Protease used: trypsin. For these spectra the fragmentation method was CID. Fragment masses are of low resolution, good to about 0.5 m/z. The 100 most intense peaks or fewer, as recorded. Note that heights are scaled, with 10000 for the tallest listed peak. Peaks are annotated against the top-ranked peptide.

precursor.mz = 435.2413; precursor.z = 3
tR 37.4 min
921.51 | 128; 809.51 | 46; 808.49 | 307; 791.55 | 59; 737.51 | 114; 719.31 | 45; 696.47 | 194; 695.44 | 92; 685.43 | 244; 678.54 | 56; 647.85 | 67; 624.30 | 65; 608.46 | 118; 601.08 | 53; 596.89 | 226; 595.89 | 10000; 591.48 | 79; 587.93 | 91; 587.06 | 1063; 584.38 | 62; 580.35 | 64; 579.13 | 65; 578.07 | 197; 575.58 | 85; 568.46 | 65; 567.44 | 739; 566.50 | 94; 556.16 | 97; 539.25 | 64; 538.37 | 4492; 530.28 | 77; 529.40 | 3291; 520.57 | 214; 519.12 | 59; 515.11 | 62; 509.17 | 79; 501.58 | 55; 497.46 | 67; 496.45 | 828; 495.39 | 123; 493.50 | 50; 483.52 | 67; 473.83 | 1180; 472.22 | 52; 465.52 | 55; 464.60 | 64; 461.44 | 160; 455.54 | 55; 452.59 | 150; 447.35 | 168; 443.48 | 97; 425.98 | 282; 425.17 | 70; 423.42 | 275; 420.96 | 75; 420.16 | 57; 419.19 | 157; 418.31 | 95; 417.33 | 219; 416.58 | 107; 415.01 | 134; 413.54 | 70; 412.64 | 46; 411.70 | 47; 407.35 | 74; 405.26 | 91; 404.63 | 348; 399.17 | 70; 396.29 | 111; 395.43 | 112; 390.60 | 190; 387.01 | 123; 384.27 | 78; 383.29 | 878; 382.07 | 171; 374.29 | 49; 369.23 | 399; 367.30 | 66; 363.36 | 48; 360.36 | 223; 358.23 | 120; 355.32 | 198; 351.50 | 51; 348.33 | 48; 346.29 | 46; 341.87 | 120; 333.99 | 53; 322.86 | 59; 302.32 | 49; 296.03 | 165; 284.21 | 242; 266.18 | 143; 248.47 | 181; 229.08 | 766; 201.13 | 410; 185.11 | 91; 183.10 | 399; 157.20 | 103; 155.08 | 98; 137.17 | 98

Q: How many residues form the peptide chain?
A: The peptide has 11 residues.

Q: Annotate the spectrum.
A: 383.29 (y3 +VEK[Label:13C(6)15N(2)]); 496.45 (y4 +L); 567.44 (y5 +A); 473.83 (y8²⁺ +NK[Label:13C(6)15N(2)]E); 538.37 (y9²⁺ +E); 595.89 (y10²⁺ +D); 229.08 (b2 +LD); 369.23 (b6²⁺); 808.49 (b7 +A); 404.63 (b7²⁺); 529.40 (y9-H2O²⁺); 587.06 (y10-H2O²⁺); 360.36 (b6-H2O²⁺); 201.13 (a2); 384.27 (y3 M+1); 497.46 (y4 M+1); 568.46 (y5 M+1); 809.51 (b7 M+1)

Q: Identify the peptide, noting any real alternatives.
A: LDENK[Label:13C(6)15N(2)]EALVEK[Label:13C(6)15N(2)]
Probability: 99%
Other candidates: none